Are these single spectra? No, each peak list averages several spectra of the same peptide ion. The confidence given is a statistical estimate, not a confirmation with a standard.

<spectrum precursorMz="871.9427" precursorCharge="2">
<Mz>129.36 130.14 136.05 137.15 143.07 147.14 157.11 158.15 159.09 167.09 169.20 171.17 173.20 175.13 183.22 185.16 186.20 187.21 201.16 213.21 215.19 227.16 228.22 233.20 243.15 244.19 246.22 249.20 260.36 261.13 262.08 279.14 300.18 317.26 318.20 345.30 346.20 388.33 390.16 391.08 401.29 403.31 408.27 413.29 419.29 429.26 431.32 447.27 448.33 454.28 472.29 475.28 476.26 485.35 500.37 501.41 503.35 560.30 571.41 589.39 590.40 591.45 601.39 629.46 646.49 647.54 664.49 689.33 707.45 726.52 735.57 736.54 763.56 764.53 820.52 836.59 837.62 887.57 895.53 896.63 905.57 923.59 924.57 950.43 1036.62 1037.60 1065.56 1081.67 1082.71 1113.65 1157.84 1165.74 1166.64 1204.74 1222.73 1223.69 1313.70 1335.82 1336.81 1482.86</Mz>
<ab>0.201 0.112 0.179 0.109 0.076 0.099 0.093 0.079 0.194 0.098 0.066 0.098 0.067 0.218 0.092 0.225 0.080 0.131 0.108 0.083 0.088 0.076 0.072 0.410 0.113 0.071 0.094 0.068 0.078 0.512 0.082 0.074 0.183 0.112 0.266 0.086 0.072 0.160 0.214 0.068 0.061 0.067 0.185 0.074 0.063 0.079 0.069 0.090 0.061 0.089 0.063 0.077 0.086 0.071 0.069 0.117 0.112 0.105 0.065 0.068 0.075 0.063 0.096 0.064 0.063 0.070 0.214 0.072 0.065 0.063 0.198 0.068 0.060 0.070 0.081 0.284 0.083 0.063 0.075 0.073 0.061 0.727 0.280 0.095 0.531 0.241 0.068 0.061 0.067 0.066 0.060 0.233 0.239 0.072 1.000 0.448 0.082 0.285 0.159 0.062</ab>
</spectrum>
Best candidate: EMFLGELSTAYLAAAR
Estimated probability: 0.99
Matched intensity: 60% | Bonds covered: 14 of 15 | Residues whose order the peaks leave open: E1-M2
Assignments:
| m/z | ion |
|---|---|
| 175.13 | y1 |
| 246.22 | y2 |
| 317.26 | y3 |
| 388.33 | y4 |
| 501.41 | y5 |
| 664.49 | y6 |
| 735.57 | y7 |
| 836.59 | y8 |
| 923.59 | y9 |
| 1036.62 | y10 |
| 1165.74 | y11 |
| 1222.73 | y12 |
| 1335.82 | y13 |
| 1482.86 | y14 |
| 261.13 | b2 |
| 408.27 | b3 |
| 707.45 | b6 |
| 820.52 | b7 |
| 157.11 | y1-H2O |
| 300.18 | y3-NH3 |
| 646.49 | y6-H2O |
| 647.54 | y6-NH3 |
| 905.57 | y9-H2O |
| 1204.74 | y12-H2O |
| 243.15 | b2-H2O |
| 390.16 | b3-H2O |
| 503.35 | b4-H2O |
| 560.30 | b5-H2O |
| 689.33 | b6-H2O |
| 233.20 | a2 |
| 136.05 | imm. Y |
| 391.08 | b3-H2O M+1 |
| 736.54 | y7 M+1 |
| 837.62 | y8 M+1 |
| 924.57 | y9 M+1 |
| 1037.60 | y10 M+1 |
| 1223.69 | y12 M+1 |
| 1336.81 | y13 M+1 |

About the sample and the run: The origin of the sample is Zea mays. These are HCD spectra. Low-resolution MS/MS; allow 0.5 m/z on fragment masses.